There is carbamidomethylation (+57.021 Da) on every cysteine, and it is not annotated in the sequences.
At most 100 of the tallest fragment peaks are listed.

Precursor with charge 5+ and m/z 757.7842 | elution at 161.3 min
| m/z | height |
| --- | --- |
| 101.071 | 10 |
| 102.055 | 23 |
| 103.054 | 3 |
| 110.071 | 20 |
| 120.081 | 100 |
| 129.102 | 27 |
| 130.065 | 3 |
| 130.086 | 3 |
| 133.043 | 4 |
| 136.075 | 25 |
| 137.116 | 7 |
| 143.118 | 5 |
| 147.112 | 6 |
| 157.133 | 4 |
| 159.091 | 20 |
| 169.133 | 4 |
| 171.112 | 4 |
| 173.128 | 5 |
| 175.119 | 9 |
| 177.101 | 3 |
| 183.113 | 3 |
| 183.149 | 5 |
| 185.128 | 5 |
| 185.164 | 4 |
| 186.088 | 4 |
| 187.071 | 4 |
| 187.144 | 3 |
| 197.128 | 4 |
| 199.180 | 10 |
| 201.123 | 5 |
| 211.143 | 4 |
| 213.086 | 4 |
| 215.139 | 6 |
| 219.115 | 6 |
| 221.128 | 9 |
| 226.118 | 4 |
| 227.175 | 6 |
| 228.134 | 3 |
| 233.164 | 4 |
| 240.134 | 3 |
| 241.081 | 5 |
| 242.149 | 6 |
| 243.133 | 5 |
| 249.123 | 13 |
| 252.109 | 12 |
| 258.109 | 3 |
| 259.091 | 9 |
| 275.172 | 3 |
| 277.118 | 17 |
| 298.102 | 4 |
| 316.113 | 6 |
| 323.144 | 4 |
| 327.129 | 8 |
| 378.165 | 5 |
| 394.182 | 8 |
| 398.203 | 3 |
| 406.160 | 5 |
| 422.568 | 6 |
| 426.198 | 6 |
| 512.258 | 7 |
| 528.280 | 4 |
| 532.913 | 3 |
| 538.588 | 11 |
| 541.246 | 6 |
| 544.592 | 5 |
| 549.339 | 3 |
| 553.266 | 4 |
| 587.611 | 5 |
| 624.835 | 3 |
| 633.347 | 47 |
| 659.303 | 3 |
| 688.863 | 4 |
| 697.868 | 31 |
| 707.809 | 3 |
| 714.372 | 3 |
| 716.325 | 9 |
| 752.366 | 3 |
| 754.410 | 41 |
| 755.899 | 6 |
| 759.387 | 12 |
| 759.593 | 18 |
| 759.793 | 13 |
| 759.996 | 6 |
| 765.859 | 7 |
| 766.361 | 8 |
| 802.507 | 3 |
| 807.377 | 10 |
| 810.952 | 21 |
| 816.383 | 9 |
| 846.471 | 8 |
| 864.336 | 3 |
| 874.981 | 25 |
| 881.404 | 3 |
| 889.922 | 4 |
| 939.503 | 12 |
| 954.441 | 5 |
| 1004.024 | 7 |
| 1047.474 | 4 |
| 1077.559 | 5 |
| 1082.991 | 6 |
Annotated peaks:
* 102.055 = imm E
* 110.071 = imm H
* 120.081 = imm F
* 133.043 = imm C(cam)
* 136.075 = imm Y
* 143.118 = int. GI-CO
* 157.133 = int. AL-CO
* 171.112 = int. GI
* 173.128 = int. VT-CO
* 175.119 = y1+
* 183.113 = int. VT-H2O
* 183.149 = int. LP-CO
* 185.128 = int. AL
* 186.088 = int. NA
* 187.071 = int. EG
* 199.180 = int. LI-CO
* 201.123 = int. VT
* 211.143 = int. LP
* 213.086 = int. PD
* 215.139 = int. IE-CO
* 221.128 = int. TF-CO
* 227.175 = int. LI
* 241.081 = int. EE-H2O
* 242.149 = int. GAL
* 243.133 = int. IE
* 249.123 = int. TF
* 252.109 = b2+
* 258.109 = int. EGA
* 259.091 = int. EE
* 277.118 = int. FE
* 298.102 = int. EEG-H2O
* 316.113 = int. EEG
* 323.144 = b3+
* 327.129 = int. PDN
* 378.165 = int. TFE
* 394.182 = b4+
* 398.203 = y6-NH3++
* 406.160 = int. FEE
* 422.568 = y11+++
* 426.198 = int. PDNV
* 528.280 = y9++
* 541.246 = b5+
* 544.592 = b14+++
* 553.266 = b9++
* 624.835 = y11-NH3++
* 633.347 = y11++
* 659.303 = b11++
* 688.863 = y12-H2O++
* 697.868 = y12++
* 707.809 = b12-NH3++
* 716.325 = b12++
* 754.410 = y13++
* 765.859 = b13++
* 766.361 = b13++ M+1
* 807.377 = b14-H2O++
* 810.952 = y14++
* 816.383 = b14++
* 846.471 = y15++
* 864.336 = b7+
* 874.981 = y16++
* 881.404 = b15-NH3++
* 889.922 = b15++
* 939.503 = y17++
* 954.441 = b16++
* 1004.024 = y18++
* 1047.474 = b18++
* 1077.559 = y19++
* 1082.991 = b19++
First choice: HNAAFCYKLPDNVTFEEGALIEPLSVGIHACRR (very high)
Modified residues: only the fixed ones | Chemical formula: C167H258N48O49S2 | Calculated mass: 3783.8614 Da | Cleavages seen: 20 of 32 | Observed mass: 3783.885 Da | Residues whose order the peaks leave open: H1-N2, C6-Y7, K8-L9, P10-D11, P23-L24, S25-R32

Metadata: Taxonomy: Homo sapiens. Experimental condition: material: prostate tissue (FFPE radical prostatectomy); extract: whole cell protein extract, SAX fractionated; method: Super-SILAC spike-in reference, Q Exactive. The protease used was trypsin. Fragment ions were generated by HCD.